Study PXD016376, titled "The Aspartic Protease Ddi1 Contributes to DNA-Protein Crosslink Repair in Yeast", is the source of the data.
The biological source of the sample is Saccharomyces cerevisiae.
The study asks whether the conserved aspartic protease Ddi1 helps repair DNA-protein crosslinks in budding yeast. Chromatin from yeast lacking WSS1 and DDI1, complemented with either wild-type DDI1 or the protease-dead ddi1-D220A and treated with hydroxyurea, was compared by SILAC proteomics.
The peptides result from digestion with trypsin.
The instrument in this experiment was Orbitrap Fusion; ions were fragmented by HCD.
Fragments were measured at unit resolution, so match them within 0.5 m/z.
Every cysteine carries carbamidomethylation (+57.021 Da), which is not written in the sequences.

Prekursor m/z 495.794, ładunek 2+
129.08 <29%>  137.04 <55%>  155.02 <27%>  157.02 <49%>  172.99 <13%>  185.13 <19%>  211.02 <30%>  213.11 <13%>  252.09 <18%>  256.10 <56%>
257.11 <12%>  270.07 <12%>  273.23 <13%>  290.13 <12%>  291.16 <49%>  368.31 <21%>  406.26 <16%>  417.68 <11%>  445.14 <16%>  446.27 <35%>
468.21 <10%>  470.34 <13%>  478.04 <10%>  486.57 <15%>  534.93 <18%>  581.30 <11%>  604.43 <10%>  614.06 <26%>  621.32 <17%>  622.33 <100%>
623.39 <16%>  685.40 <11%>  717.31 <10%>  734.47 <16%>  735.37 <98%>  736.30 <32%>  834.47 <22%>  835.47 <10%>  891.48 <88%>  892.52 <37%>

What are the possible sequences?
VGVLSEDK[+8.0142]K[+8.0142] (confidence 0.99)

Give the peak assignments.
a2 129.08, y1-H2O 137.04, y1 155.02, b2 157.02, b3 256.10, y2-H2O 273.23, y2 291.16, y6^2 368.31, y3 406.26, y7^2 417.68, y8^2 446.27, precursor-H2O^2 486.57, y5 622.33, y5 isotope 623.39, y6 735.37, y6 isotope 736.30, y7 834.47, y7 isotope 835.47, y8 891.48, y8 isotope 892.52

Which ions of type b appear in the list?
b2 and b3.